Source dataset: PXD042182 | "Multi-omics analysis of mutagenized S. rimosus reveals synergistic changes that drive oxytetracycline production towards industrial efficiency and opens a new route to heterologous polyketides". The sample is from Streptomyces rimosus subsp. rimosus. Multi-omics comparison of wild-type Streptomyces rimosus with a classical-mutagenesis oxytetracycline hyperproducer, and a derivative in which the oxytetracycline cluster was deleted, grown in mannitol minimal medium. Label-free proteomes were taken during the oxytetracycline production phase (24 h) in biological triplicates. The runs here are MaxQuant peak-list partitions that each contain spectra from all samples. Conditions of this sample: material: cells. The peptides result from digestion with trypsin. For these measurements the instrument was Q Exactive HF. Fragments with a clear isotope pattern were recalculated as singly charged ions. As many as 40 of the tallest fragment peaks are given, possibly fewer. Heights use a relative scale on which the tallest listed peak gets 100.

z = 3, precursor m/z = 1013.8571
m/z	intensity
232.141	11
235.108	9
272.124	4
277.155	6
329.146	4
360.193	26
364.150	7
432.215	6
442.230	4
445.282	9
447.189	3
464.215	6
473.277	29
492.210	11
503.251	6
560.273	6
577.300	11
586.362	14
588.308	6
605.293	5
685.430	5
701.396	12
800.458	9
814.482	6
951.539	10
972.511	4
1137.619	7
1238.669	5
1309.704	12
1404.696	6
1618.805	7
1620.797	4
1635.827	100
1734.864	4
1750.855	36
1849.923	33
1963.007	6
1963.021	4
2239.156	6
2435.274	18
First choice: YAEAGIPVYLIVDPNDATWHILQLDGR (secure)
Modifications: none | Molecular formula: C140H211N35O41 | Calculated monoisotopic mass: 3038.5502 Da | Error: -0.2 ppm | Cleavages seen: 17 of 26 | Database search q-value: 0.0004 | Source protein: Putative restriction endonuclease domain-containing protein (SRIMR7_20280, A0ABY3Z4K4) | Position in protein: 123-149 | Stretches of unproven order: Y1-A2, A4-G5, P7-V8, Y9-L10, P14-D16, Q23-D25, G26-R27
Marked peaks: 232.141 y2, 235.108 b2, 272.124 internal AEA, 277.155 internal YL, 329.146 internal AEAG, 360.193 internal PVY, 364.150 b3, 464.215 a5, 473.277 internal IPVY, 492.210 b5, 577.300 a6, 586.362 internal PVYLI, 588.308 y5, 605.293 b6, 685.430 internal PVYLIV, 701.396 y6, 814.482 y7, 951.539 y8, 1137.619 y9, 1238.669 y10, 1309.704 y11, 1618.805 y14-17, 1635.827 y14, 1750.855 y15, 1849.923 y16, 1963.007 y17, 2239.156 y19, 2435.274 y21